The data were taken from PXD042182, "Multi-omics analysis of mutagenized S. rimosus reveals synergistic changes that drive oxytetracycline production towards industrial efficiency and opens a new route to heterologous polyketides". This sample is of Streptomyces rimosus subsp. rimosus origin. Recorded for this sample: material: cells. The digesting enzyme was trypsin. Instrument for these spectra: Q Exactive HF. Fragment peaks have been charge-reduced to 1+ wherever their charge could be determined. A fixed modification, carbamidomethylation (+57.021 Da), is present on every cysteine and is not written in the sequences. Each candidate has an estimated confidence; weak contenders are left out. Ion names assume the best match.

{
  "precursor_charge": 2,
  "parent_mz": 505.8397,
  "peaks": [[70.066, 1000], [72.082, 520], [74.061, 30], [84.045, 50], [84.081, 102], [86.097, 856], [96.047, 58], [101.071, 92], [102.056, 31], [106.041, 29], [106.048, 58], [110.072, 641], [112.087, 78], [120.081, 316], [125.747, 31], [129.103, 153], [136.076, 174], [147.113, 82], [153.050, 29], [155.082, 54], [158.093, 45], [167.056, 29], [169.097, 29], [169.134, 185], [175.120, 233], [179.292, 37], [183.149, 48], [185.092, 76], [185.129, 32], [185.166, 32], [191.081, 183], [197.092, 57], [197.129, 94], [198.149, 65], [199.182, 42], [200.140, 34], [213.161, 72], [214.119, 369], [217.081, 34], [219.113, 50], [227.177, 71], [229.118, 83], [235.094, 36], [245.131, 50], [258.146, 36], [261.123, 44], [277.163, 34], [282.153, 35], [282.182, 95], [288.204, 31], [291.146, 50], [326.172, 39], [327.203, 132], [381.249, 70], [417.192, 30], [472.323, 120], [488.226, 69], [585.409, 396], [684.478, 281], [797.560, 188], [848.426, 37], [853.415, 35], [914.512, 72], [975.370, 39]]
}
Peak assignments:
  86.097 imm L/I
  72.082 imm V
  585.409 y5
  214.119 b2
  684.478 y6
  175.120 y1
  797.560 y7
  327.203 b3
  472.323 y4
  112.087 imm R-NH3
  197.092 b2-NH3
  158.093 y1-NH3
  288.204 y2
First choice: VNLVLAILR
Confidence: 99%
PTMs: none
Calculated monoisotopic mass: 1009.6648 Da
Error: +0.0 ppm
Share of listed intensity explained: 40%
Backbone bonds with an ion: 6 of 8
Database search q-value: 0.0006
From protein: Aerobic cobaltochelatase subunit CobN (cobN, A0ABY3Z2L9)
Residues: 700-708
Measured neutral mass: 1009.665 Da
Residues whose order the peaks leave open: V1-N2, A6-I7